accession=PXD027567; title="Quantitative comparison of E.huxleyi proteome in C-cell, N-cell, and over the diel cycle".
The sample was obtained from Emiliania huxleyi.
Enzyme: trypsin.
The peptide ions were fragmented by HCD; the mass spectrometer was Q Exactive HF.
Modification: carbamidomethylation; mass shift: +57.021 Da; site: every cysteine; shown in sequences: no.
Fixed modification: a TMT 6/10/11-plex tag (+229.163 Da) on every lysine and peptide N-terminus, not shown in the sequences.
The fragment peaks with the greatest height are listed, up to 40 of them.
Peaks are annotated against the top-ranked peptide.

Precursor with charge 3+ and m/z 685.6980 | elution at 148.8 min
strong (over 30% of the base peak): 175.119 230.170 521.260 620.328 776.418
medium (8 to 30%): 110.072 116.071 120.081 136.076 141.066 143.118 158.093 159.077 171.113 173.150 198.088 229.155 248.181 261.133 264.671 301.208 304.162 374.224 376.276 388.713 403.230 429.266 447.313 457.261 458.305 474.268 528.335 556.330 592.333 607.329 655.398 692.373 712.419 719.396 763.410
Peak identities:
120.081: immonium F
141.066: internal-GT-H2O
143.118: internal-GL-CO
158.093: y1-NH3
159.077: internal-GT
171.113: internal-GL
175.119: y1
230.170: whole tag
304.162: y2
374.224: b2
403.230: y3
457.261: b3-CH4SO
474.268: y4
521.260: b3
556.330: b4-CH4SO
592.333: a4
620.328: b4
655.398: b5-CH4SO
692.373: y6
712.419: b6-CH4SO
719.396: b5
763.410: y7
776.418: b6
Match: SGM[Oxidation]VVGLGTGSTAAFAVER - 99%
Modifications: oxidation on M3
Monoisotopic mass: 2054.0669 Da
Precursor error: +2.5 ppm
Bonds covered: 11 of 18
Residues the ladder does not order: S1-G2, L7-T12, A14-F15